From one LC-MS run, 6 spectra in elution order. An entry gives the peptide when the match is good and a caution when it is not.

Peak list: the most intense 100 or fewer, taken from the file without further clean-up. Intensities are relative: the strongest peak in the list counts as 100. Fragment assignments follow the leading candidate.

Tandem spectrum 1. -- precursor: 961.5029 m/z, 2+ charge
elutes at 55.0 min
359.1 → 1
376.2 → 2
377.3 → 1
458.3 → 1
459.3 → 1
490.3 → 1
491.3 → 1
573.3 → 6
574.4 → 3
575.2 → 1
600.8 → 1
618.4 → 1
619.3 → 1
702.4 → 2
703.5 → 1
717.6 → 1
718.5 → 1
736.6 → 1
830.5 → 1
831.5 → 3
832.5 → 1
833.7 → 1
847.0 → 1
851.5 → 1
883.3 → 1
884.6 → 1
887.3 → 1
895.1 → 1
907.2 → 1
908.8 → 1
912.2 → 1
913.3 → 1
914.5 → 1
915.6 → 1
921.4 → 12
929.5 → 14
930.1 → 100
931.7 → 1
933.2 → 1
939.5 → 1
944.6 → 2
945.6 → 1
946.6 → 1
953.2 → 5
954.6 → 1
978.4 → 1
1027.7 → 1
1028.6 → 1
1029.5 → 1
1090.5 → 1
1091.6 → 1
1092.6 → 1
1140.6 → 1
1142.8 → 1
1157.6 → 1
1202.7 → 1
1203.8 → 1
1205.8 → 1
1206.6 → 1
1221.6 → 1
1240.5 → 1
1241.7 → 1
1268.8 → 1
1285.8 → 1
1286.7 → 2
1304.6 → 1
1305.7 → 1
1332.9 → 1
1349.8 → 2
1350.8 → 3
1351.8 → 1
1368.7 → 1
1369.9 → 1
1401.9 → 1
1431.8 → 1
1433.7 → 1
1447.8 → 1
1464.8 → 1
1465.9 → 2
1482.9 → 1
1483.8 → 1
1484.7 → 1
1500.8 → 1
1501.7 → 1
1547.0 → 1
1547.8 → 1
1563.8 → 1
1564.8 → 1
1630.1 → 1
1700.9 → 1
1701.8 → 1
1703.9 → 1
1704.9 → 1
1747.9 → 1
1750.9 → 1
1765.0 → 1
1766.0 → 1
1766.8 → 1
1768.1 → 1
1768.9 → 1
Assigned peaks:
b3+	573.3
b3+ isotope	574.4
Sequence: (+229.16)-EVDEQM(+15.99)LN(+0.98)VQNK(+229.16)
Chance of being right: 0.40
Competing matches: (+229.16)-EVDEQ(+0.98)M(+15.99)LNVQNK(+229.16) (0.35); (+229.16)-EVDEQM(+15.99)LNVQN(+0.98)K(+229.16) (0.10)
The doubt is over which residue is modified.
Precursor neutral mass: 1920.991 Da

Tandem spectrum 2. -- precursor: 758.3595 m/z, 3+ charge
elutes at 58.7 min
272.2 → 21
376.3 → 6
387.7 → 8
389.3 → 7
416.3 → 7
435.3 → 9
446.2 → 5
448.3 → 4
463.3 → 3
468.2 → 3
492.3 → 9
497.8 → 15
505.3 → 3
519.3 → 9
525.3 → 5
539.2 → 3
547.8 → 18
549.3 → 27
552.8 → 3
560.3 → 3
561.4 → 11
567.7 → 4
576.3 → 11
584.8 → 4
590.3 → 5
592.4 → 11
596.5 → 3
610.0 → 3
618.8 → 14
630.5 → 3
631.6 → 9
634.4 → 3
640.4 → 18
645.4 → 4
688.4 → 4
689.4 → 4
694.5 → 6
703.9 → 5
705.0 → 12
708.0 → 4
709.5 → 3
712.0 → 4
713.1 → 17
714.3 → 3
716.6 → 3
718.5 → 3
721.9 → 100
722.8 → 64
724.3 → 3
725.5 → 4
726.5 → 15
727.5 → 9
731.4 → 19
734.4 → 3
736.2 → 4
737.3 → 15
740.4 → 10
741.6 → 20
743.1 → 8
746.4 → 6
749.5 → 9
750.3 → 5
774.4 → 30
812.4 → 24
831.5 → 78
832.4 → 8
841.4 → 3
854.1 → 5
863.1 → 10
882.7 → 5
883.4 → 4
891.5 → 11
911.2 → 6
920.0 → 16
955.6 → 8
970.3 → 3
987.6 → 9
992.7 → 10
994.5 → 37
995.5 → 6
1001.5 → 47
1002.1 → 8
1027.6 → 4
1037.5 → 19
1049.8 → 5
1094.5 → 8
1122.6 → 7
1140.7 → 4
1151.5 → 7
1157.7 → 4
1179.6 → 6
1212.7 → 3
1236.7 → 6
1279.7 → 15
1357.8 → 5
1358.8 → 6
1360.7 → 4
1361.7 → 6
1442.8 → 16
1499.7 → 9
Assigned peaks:
y2+	272.2
y3+	435.3
y4+	492.3
y5+	549.3
y7+	774.4
y7++	387.7
y8+	831.5
y8++	416.3
y9+	994.5
y9++	497.8
y10+	1122.6
y11+	1179.6
y11++	590.3
y12+	1236.7
y12++	618.8
y14++	731.4
y16++	841.4
b2+	448.3
b3+	505.3
b4+	592.4
b6+	812.4
b8+	1037.5
b8++	519.3
b9+	1094.5
b9++	547.8
b10+	1151.5
b10++	576.3
b11+	1279.7
b11++	640.4
b12+	1442.8
b12++	721.9
b13+	1499.7
b15++	863.1
b17++	920.0
b18++	1001.5
b5-H2O+	737.3
b11-H2O++	631.6
b12-H2O++	713.1
b13-H2O++	741.6
b18-H2O++	992.7
b7-H2O+ or b16++	891.5
y8+ isotope	832.4
y9+ isotope	995.5
Sequence: (+229.16)-SMGSYGPQGGQYGPQGGYPR
Chance of being right: 0.99
Formula: C96[13C]4H146N27[15N]O31S
Calculated mass: 2272.0534 Da
Precursor error: +1.4 ppm
Cleavages seen: 14 of 19
Precursor neutral mass: 2272.057 Da
Termini: one end was not made by the enzyme
Order taken from the database: S1-M2, Y5-G6, P7-Q8, P14-Q15, P19-R20

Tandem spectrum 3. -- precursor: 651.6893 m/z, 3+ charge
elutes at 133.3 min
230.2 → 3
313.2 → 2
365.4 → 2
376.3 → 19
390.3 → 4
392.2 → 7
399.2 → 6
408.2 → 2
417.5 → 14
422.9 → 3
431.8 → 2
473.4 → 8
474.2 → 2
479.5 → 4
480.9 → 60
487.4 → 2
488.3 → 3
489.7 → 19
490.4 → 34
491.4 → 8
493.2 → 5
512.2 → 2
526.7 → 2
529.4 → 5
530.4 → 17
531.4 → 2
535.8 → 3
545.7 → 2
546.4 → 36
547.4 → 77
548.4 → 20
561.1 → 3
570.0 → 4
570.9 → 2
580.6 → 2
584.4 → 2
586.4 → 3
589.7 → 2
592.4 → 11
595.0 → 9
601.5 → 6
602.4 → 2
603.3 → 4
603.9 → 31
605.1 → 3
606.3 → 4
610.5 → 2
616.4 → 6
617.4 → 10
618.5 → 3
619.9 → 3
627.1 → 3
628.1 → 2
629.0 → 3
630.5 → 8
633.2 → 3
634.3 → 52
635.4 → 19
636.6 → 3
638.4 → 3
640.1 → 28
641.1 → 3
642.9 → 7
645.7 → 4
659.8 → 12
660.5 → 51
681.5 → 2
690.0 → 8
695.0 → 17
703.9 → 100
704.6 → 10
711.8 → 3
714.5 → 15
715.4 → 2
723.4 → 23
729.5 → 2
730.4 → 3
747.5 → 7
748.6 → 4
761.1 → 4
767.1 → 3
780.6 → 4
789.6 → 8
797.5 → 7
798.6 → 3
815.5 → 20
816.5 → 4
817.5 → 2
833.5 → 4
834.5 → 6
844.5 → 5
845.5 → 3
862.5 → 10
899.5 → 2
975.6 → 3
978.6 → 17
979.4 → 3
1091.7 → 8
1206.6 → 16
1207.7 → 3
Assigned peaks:
y1+	376.3
y2+	490.4
y3+	547.4
y4+	634.3
y5+	747.5
y6+	862.5
y6++	431.8
y7+	975.6
y7++	488.3
y8++	570.0
b1+	390.3
b2+	487.4
b3+	601.5
b4+	714.5
b5+	815.5
b6+	978.6
b6++	489.7
b7+	1091.7
b7++	546.4
b8+	1206.6
b8++	603.9
b9++	660.5
b10++	703.9
b12++	789.6
y2-NH3+	473.4
y3-H2O+	529.4
y3-NH3+	530.4
y4-NH3+	617.4
y5-H2O+	729.5
y5-NH3+	730.4
b5-H2O+	797.5
b6-H2O++	480.9
b8-H2O++	595.0
b10-H2O++	695.0
b11-H2O++	723.4
y2-NH3+ isotope	474.2
y2+ isotope	491.4
y3-NH3+ isotope	531.4
y3+ isotope	548.4
b3+ isotope	602.4
y4-NH3+ isotope	618.5
y4+ isotope	635.4
b4+ isotope	715.4
y5+ isotope	748.6
b5-H2O+ isotope	798.6
b5+ isotope	816.5
b6+ isotope	979.4
b8+ isotope	1207.7
Sequence: (+229.16)-C(+57.02)PNLTYLN(+0.98)LSGNK(+229.16)
Chance of being right: 0.99
Formula: C80[13C]8H143N19[15N]2O26S
Calculated mass: 1952.0443 Da
Precursor error: +0.9 ppm
Cleavages seen: 12 of 12
Precursor neutral mass: 1952.046 Da
Order taken from the database: none

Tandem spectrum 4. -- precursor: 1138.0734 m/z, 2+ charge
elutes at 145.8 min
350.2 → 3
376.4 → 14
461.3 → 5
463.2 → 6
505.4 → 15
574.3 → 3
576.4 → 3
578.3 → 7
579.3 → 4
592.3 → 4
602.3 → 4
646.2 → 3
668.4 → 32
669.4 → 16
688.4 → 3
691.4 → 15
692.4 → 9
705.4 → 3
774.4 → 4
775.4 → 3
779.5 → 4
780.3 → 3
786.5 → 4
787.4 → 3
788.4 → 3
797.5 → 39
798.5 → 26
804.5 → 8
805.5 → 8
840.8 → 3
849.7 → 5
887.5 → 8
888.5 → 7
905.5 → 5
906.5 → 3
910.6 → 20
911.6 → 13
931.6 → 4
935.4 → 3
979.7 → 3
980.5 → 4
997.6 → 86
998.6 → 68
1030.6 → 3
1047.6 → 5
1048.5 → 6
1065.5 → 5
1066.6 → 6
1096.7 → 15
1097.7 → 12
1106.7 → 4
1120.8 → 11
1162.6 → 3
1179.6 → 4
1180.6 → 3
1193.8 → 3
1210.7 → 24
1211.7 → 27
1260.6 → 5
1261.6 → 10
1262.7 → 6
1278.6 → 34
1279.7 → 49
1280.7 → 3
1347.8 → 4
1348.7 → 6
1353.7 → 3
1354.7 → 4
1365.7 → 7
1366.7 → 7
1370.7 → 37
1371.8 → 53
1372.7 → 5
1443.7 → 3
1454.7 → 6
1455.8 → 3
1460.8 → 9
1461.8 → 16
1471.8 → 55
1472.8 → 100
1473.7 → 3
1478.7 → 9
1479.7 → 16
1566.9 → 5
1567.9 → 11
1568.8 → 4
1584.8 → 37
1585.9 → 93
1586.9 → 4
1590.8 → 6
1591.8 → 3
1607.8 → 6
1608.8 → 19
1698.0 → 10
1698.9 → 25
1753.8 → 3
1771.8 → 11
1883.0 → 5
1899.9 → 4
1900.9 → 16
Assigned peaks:
y1+	376.4
y2+	505.4
y3+	668.4
y4+	797.5
y5+	910.6
y6+	997.6
y7+	1096.7
y8+	1210.7
y9+	1370.7
y10+	1471.8
y11+	1584.8
y12+	1698.0
b5+	578.3
b6+	691.4
b7+	804.5
b8+	905.5
b9+	1065.5
b10+	1179.6
b11+	1278.6
b12+	1365.7
b13+	1478.7
b14+	1607.8
b16+	1899.9
y4-H2O+	779.5
y6-NH3+	980.5
y9-NH3+	1353.7
y10-NH3+	1454.7
y11-H2O+	1566.9
y11-NH3+	1567.9
b7-H2O+	786.5
b8-H2O+	887.5
b9-H2O+	1047.6
b10-NH3+	1162.6
b11-H2O+	1260.6
b11-NH3+	1261.6
b12-H2O+	1347.8
b12-NH3+	1348.7
b13-H2O+	1460.8
b13-NH3+	1461.8
b14-NH3+	1590.8
b15-NH3+	1753.8
b16-NH3+	1883.0
b5+ isotope	579.3
y3+ isotope	669.4
b6+ isotope	692.4
y4+ isotope	798.5
b8+ isotope	906.5
y5+ isotope	911.6
y6+ isotope	998.6
y7+ isotope	1097.7
b10+ isotope	1180.6
b11-NH3+ isotope	1262.7
b12+ isotope	1366.7
y10-NH3+ isotope	1455.8
y11-NH3+ isotope	1568.8
b14-NH3+ isotope	1591.8
Sequence: VEDAYILTC(+57.02)NVSLEYEK(+229.16)
Chance of being right: 0.99
Formula: C98[13C]4H160N21[15N]O34S
Calculated mass: 2274.1293 Da
Precursor error: +1.3 ppm
Cleavages seen: 12 of 16
Precursor neutral mass: 2274.132 Da
Order taken from the database: V1-Y5

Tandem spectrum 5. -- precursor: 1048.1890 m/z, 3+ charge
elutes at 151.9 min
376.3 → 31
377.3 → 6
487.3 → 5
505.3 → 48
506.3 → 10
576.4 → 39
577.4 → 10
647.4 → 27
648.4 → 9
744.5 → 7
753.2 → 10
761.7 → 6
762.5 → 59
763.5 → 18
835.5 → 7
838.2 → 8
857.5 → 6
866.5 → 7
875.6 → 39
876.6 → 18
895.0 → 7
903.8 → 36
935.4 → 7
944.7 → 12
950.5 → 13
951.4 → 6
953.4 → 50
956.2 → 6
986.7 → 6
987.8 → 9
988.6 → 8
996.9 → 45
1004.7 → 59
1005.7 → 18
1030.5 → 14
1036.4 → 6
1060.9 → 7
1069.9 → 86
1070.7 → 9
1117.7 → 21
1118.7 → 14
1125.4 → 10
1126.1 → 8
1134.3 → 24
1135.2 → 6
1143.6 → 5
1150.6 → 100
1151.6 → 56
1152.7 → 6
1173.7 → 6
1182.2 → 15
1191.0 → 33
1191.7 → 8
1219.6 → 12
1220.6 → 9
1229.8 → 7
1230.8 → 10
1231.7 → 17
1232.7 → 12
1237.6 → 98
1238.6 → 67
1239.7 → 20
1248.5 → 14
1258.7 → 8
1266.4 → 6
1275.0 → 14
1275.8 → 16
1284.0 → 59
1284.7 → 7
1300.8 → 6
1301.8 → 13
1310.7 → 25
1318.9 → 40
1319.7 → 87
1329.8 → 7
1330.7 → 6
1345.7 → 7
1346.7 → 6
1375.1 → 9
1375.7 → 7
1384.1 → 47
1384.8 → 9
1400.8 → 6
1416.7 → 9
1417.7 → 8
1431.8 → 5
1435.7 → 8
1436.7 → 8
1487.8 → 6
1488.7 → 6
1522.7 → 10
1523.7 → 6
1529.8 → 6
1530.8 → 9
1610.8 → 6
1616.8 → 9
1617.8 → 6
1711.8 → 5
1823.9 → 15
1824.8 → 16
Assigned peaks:
y1+	376.3
y2+	505.3
y3+	576.4
y4+	647.4
y5+	762.5
y6+	875.6
y7+	1004.7
y8+	1117.7
y9+	1231.7
y11+	1431.8
y16++	953.4
y17++	996.9
y22++	1275.8
b5+	835.5
b6+	950.5
b8+	1150.6
b9+	1237.6
b11+	1435.7
b12+	1522.7
b15+	1823.9
b16++	956.2
b18++	1069.9
b19++	1134.3
b20++	1191.0
b21++	1248.5
b22++	1284.0
b24++	1384.1
y2-H2O+	487.3
y5-H2O+	744.5
y6-H2O+	857.5
y7-H2O+	986.7
y10-H2O+	1300.8
b9-H2O+	1219.6
y10+ or b23++	1318.9
y2+ isotope	506.3
y3+ isotope	577.4
y4+ isotope	648.4
y5+ isotope	763.5
y6+ isotope	876.6
b6+ isotope	951.4
y7+ isotope	1005.7
y8+ isotope	1118.7
b8+ isotope	1151.6
b9-H2O+ isotope	1220.6
y9+ isotope	1232.7
b9+ isotope	1238.6
b11+ isotope	1436.7
b12+ isotope	1523.7
b15+ isotope	1824.8
Sequence: (+229.16)-M(+15.99)TNNEDSLSPTSSTLSNLELDAAEK(+229.16) at M+1
Chance of being right: 0.80
Competing matches: (+229.16)-M(+15.99)TN(+0.98)NEDSLSPTSSTLSNLELDAAEK(+229.16) (0.10); (+229.16)-M(+15.99)TNN(+0.98)EDSLSPTSSTLSNLELDAAEK(+229.16) (0.05)
Deamidation and a 13C precursor both add about 1 Da.
Precursor neutral mass: 3141.545 Da (M+1 peak)

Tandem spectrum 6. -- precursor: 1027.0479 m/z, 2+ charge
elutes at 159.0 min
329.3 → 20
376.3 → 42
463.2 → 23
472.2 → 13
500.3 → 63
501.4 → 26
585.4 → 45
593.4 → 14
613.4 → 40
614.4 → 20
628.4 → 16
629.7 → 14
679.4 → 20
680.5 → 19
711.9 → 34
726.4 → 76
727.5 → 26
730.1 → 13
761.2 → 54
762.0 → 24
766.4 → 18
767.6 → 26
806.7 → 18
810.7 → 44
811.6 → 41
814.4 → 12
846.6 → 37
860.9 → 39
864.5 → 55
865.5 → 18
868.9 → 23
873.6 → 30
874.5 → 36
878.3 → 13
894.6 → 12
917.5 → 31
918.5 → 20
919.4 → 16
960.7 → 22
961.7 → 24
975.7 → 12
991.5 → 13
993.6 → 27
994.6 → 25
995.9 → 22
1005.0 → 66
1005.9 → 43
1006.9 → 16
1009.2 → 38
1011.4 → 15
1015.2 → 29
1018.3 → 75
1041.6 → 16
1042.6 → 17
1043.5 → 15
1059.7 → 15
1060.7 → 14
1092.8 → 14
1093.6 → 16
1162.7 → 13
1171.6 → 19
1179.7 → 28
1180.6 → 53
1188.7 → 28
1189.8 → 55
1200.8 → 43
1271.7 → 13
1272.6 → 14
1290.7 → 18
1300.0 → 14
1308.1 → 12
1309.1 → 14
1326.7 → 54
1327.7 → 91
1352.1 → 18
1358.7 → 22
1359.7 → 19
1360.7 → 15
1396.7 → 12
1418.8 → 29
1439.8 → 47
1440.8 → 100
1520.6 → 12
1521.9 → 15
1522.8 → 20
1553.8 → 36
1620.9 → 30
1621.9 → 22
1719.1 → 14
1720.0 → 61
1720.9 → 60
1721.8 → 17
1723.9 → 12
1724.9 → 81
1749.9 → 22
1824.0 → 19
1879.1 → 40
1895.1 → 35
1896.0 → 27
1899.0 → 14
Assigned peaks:
y7+	864.5
y8+	993.6
y10+	1179.7
y11+	1326.7
y12+	1439.8
y15+	1723.9
b1+	329.3
b3+	500.3
b4+	613.4
b5+	726.4
b6+	873.6
b7+	960.7
b8+	1059.7
b9+	1188.7
b8-H2O+	1041.6
b8-NH3+	1042.6
b9-NH3+	1171.6
b10-H2O+	1271.7
b10-NH3+	1272.6
a4+	585.4
b3+ isotope	501.4
b4+ isotope	614.4
b5+ isotope	727.5
y7+ isotope	865.5
Sequence: (+229.16)-VGNILFSVETQTTEER at M+1
Chance of being right: 0.65
Competing matches: (+229.16)-VGNILFSVETQ(+0.98)TTEER (0.25); (+229.16)-VGN(+0.98)ILFSVETQTTEER (0.05)
Deamidation and a 13C precursor both add about 1 Da.
Precursor neutral mass: 2052.081 Da (M+1 peak)

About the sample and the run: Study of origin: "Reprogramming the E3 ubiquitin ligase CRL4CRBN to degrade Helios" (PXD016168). The sample originates from Homo sapiens. The study develops small-molecule molecular glues that reprogram the CRL4-CRBN E3 ligase to degrade the Treg transcription factor Helios. Global proteomics in Jurkat cells treated with DMSO (triplicate) or 1 µM of compound ALV1 or ALV2 for 4 hours assesses degradation selectivity, with all conditions multiplexed in one TMT 11-plex pool analysed as 24 fractions. Sample details: run type: fraction series; strain: Jurkat; material: cells; health: T-cell acute lymphoblastic leukemia cell line; time: 4 hours; tmt channels: vehicle (DMSO) x3, ALV1 1 µM, ALV2 1 µM; fraction: 15. Proteolysis was carried out with trypsin. The spectra come from Orbitrap Fusion Lumos, and fragmentation was by CID. Fragment m/z values are accurate only to about 0.5.